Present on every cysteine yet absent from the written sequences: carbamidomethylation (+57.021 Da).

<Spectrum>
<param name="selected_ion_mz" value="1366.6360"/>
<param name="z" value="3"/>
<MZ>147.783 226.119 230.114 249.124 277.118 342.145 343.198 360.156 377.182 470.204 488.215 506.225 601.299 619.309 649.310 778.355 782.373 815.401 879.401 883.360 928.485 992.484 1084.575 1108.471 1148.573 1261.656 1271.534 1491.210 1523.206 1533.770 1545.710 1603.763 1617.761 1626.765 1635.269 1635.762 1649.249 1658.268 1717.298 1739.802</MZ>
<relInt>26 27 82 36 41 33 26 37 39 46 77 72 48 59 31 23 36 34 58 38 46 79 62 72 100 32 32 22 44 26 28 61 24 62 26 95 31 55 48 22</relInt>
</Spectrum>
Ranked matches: no reliable match
Measured neutral mass: 4096.886 Da

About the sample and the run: The sample derives from Borreliella burgdorferi.